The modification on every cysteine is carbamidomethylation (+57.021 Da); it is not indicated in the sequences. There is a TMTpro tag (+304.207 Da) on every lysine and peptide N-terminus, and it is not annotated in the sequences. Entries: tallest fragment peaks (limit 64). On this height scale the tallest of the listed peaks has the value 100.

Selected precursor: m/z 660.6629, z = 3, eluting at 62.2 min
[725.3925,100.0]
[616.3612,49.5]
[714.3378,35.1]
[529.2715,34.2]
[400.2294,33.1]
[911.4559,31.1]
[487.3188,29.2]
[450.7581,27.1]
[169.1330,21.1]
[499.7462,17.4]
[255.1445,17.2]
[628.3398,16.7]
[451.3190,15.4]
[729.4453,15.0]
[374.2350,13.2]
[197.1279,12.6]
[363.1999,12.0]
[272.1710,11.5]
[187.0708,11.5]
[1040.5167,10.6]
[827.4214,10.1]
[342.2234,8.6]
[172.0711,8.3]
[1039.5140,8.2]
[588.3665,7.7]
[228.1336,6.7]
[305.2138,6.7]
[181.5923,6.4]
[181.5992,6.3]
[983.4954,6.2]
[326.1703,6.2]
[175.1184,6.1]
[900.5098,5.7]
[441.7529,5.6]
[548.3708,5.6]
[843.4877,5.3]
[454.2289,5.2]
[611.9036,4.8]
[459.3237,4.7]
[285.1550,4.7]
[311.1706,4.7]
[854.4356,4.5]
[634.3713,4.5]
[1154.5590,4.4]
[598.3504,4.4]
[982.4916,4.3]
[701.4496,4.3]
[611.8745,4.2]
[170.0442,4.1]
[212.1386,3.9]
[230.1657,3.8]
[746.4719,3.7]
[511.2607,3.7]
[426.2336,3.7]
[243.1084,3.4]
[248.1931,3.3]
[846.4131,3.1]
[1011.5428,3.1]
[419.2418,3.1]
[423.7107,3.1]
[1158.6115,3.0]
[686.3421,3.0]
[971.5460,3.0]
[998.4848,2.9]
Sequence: S[+79.9663]LELNGAGEPVEGAPR - firm
Modifications: phosphorylation on S1; Precursor mass error: -0.9 ppm; Share of listed intensity explained: 74%; Backbone bonds with an ion: 12 of 15; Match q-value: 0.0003; From protein: Striatin-4 (Strn4, P58404); Residues: 206-221; Organism: Mus musculus; Stretches of unproven order: S1-E3, G13-A14
Marked peaks:
- 175.12: y(1)
- 272.17: y(2)
- 400.23: y(4)
- 529.27: y(5)
- 628.34: y(6)
- 725.39: y(7)
- 363.20: y(7) 2+
- 854.44: y(8)
- 911.46: y(9)
- 982.49: y(10)
- 1039.51: y(11)
- 714.34: b(3)
- 827.42: b(4)
- 998.48: b(6)
- 255.14: y(2)-NH3
- 511.26: y(5)-H2O
- 487.32: b(2)-H3PO4
- 616.36: b(3)-H3PO4
- 729.45: b(4)-H3PO4
- 843.49: b(5)-H3PO4
- 900.51: b(6)-H3PO4
- 971.55: b(7)-H3PO4
- 686.34: a(3)
- 169.13: internal-PV-CO
- 172.07: internal-NG
- 187.07: internal-GE
- 197.13: internal-PV
- 228.13: internal-LN
- 243.11: internal-NGA
- 285.16: internal-LNG
- 326.17: internal-EPV
- 454.23: internal-PVEGA
- 305.21: cleaved tag
- 1040.52: y(11) M+1

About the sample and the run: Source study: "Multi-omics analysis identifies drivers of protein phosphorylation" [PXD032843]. Sample species: Mus musculus. The study asks which genetic factors drive protein phosphorylation across genetically diverse mice. Heart, kidney and liver from one male and one female mouse of each of 58 Collaborative Cross strains were profiled for proteins, phosphopeptides and transcripts. Phosphorylation QTL were mapped and mediation analysis identified kinases and other regulators. Each run is a TMT multiplex of many mice. Recorded for this sample: strain: Collaborative Cross strains (mixed in multiplex); material: heart; treatment: fasted 6 hours; extract: Fe-NTA phosphopeptide enrichment; multiplexed samples: male and female mice of 58 Collaborative Cross strains plus pooled reference. Proteins were cut into peptides with trypsin. The fragments were produced by HCD.